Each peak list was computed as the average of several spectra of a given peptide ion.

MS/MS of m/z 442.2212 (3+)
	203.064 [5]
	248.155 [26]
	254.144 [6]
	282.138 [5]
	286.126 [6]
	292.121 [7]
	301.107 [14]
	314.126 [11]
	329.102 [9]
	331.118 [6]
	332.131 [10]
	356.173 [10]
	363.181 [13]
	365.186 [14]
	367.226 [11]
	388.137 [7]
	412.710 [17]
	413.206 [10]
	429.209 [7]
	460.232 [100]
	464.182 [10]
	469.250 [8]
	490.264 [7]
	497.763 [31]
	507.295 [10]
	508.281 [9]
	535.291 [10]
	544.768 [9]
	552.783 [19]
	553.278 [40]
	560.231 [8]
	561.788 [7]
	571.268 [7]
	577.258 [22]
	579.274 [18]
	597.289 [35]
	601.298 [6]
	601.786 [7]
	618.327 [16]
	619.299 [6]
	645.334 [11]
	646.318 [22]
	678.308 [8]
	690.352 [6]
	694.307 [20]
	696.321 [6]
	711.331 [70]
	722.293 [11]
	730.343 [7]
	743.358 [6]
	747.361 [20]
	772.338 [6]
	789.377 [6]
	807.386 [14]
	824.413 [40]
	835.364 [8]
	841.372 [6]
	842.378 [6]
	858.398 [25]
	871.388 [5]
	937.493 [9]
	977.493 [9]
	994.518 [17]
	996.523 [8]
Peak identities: b2+ 203.06, y2+ 248.16, int DQG 301.11, int PDT 314.13, b3+ 331.12, y6++ 356.17, y3+ 363.18, int INH 365.19, b4+ 388.14, y7++ 412.71, y11+++ 413.21, y4+ 460.23, int NHPD 464.18, y8++ 469.25, y9++ 497.76, y10-H2O++ 552.78, y10-NH3++ 553.28, y10++ 561.79, y5-H2O+ 579.27, y5+ 597.29, y11++ 619.30, y6-NH3+ 694.31, y6+ 711.33, y7-NH3+ 807.39, y7+ 824.41, y8+ 937.49, y9-NH3+ 977.49, y9+ 994.52
First choice: SDQGLINHPDTK (0.99)
Modified residues: none | Formula: C55H89N17O21 | Calculated monoisotopic mass: 1323.6419 Da | Explained intensity: 63% | Bonds covered: 10 of 11

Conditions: The biological material was derived from Zea mays. Fragmentation: CID.